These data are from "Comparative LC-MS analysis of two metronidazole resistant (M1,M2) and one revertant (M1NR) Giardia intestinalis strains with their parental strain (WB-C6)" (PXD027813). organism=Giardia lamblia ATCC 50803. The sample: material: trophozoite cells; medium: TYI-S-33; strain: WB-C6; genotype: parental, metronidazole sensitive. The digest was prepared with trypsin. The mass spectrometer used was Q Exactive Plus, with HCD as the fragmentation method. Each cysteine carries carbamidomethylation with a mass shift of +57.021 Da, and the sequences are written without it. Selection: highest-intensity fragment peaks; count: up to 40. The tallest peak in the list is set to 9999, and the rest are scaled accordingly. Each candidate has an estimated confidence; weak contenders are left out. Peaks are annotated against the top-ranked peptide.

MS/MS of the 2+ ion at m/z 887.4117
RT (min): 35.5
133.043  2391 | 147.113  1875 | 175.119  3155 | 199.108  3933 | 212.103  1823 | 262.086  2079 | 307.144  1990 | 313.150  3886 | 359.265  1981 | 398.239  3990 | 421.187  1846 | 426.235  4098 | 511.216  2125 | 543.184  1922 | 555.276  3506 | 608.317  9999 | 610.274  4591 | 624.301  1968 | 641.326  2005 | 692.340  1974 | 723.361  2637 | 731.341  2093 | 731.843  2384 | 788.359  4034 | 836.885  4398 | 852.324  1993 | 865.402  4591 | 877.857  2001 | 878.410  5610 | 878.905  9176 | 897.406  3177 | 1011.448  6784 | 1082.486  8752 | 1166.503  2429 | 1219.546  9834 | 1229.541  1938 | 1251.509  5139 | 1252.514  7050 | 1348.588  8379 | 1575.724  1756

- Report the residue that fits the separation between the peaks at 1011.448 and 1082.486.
  Delta = 71.038; match: alanine (A) (residue mass 71.037).

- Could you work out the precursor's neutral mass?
  1772.809 Da, found by subtracting 1.00728 from the m/z and multiplying the difference by 2.

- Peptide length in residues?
  16 residues in total.

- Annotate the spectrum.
  175.119 [y1 +R], 608.317 [y5], 897.406 [y8 +SSD], 1011.448 [y9 +N], 1082.486 [y10 +A], 1219.546 [y11 +H], 610.274 [y11^2], 1348.588 [y12 +E], 731.341 [y13^2 +I], 1575.724 [y14 +N], 788.359 [y14^2], 836.885 [y15^2 +P], 199.108 [b2 +TP], 313.150 [b3 +N], 426.235 [b4 +I], 555.276 [b5 +E], 692.340 [b6 +H], 1166.503 [b11], 398.239 [a4], 878.410 [prec-H2O^2], 878.905 [prec-NH3^2], 212.103 [int PN], 731.843 [y13^2 isotope]

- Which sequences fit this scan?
  * TPNIEHANSSDGYNVR [confident]

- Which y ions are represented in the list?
  y1, y5, y8, y9, y10, y11, y12, y13, y14 and y15.

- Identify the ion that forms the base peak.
  m/z 608.317: y5, the last 5 residues (GYNVR), charge 1+.

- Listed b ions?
  b2, b3, b4, b5, b6 and b11.